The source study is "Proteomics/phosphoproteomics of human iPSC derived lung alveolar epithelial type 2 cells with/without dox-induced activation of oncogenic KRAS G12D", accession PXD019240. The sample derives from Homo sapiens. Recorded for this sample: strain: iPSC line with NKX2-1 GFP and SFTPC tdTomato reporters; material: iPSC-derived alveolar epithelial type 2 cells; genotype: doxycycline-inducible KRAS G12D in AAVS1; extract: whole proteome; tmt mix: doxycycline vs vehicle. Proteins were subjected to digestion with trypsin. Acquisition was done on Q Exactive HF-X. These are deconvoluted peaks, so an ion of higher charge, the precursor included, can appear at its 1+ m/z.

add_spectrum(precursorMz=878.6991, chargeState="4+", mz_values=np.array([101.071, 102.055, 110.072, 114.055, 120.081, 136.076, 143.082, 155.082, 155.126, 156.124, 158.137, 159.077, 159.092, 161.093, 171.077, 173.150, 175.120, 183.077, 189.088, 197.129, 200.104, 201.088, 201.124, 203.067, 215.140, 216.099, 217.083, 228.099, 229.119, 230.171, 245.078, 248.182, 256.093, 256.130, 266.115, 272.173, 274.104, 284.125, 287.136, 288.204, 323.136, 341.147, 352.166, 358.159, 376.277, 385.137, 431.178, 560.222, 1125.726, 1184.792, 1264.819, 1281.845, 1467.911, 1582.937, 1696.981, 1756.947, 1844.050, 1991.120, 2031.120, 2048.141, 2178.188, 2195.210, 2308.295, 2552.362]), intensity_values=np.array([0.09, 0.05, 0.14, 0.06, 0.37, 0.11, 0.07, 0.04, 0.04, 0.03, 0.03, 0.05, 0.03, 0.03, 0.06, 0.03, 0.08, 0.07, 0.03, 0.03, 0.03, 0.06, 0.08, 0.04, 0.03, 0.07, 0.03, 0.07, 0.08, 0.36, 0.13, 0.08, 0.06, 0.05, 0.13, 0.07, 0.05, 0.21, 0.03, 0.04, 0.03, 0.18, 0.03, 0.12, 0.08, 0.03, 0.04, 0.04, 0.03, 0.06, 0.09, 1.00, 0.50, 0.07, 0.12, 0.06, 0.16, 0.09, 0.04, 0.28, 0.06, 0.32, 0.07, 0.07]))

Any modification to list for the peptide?
Yes (acetylation on the N-terminus, a TMT 6/10/11-plex tag on K25 and a TMT 6/10/11-plex tag on K26).

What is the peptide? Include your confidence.
(+42.01)-ASTGSQASDIDEIFGFFNDGEPPTK(+229.16)K(+229.16)PR (confident)

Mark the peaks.
ion	m/z
imm(Q)	101.071
imm(E)	102.055
b1	114.055
imm(F)	120.081
internal TG	159.077
internal ST-CO	161.093
internal ST-H2O	171.077
y1	175.120
b2-H2O	183.077
internal ST	189.088
internal QA	200.104
b2	201.088
internal DI-CO	201.124
internal SD	203.067
internal SQ	216.099
internal DE-CO	217.083
internal DI	229.119
cleaved tag	230.171
internal DE	245.078
internal ASD-H2O	256.093
y2	272.173
internal ASD	274.104
b3-H2O	284.125
internal SQA	287.136
b4-H2O	341.147
internal FGF	352.166
internal SDID	431.178
y6	1184.792
y7-NH3	1264.819
y7	1281.845
y9	1467.911
y10	1582.937
y11	1696.981
y12	1844.050
y13	1991.120
y14-NH3	2031.120
y14	2048.141
y15-NH3	2178.188
y15	2195.210
y16	2308.295
y18	2552.362

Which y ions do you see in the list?
y1, y2, y6, y7, y9, y10, y11, y12, y13, y14, y15, y16 and y18.

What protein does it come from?
Protein FAM118B (FAM118B, Q9BPY3), residues 2 to 29.

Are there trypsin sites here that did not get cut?
The chain stayed uncut after K25, which makes 1.